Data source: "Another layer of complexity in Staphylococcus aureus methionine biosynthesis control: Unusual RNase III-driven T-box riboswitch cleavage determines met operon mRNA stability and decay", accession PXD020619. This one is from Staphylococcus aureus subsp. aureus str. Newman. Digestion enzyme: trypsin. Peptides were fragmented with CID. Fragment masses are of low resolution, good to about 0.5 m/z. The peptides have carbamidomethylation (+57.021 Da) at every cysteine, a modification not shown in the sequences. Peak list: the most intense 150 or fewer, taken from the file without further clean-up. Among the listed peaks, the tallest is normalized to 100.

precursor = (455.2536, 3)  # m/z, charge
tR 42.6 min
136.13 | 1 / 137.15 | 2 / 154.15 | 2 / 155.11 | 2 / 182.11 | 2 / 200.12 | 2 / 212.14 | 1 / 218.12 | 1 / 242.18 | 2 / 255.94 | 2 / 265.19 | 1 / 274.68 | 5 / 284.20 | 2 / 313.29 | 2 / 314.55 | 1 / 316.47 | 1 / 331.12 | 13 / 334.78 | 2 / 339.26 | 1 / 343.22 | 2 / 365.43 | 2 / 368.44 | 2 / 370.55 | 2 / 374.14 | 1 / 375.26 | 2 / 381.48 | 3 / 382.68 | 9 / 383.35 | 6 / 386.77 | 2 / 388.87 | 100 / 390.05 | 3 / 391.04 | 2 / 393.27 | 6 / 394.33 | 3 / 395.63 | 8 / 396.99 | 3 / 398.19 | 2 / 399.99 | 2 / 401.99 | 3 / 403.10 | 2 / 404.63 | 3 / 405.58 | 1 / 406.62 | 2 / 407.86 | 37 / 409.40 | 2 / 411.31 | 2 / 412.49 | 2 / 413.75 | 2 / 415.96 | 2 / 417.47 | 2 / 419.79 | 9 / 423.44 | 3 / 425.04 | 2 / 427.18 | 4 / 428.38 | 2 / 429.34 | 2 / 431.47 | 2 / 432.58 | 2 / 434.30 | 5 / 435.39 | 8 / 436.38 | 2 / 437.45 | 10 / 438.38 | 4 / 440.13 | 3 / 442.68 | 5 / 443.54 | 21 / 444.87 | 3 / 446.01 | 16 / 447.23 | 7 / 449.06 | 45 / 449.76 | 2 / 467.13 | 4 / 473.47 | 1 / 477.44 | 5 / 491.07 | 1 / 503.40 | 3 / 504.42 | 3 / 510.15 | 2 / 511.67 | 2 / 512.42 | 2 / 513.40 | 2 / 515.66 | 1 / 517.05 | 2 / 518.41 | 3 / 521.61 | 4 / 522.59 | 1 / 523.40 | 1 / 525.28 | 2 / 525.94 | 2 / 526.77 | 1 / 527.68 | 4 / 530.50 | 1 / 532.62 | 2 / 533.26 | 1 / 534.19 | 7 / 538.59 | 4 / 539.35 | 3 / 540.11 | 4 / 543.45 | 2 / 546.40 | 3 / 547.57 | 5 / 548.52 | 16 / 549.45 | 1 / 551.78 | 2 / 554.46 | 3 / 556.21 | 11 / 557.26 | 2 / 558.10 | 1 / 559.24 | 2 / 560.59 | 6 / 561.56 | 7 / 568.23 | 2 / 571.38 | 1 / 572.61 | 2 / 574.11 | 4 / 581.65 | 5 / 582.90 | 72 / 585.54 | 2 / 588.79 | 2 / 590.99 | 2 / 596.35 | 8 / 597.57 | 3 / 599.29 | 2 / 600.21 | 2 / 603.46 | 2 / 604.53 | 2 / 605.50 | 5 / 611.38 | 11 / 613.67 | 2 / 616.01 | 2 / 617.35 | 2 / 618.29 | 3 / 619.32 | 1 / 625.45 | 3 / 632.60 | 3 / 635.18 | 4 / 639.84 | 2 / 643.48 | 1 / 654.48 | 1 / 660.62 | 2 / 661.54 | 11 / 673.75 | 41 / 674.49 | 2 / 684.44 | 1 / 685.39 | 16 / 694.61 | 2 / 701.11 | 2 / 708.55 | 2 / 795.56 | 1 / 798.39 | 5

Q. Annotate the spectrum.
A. 331.12 y5^2 | 388.87 y9^3 | 395.63 y6^2 | 435.39 y3 | 436.38 y3+i | 548.52 y4 | 549.45 y4+i | 582.90 y9^2 | 596.35 b10-H2O^2 | 661.54 y5 | 685.39 b6-H2O

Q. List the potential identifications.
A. QAPNYEIINR[Label:13C(6)15N(4)]K[Label:13C(6)15N(2)]
Confidence in the match: secure

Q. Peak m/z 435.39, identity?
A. The annotation at m/z 435.39 is y3, which stands for the last 3 residues (NRK), charge 1+.

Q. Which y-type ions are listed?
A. y3, y4, y5, y6 and y9.

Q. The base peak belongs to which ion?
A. Identity of m/z 388.87: y9^3 - the last 9 residues (PNYEIINRK), charge 3+.

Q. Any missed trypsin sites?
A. Zero.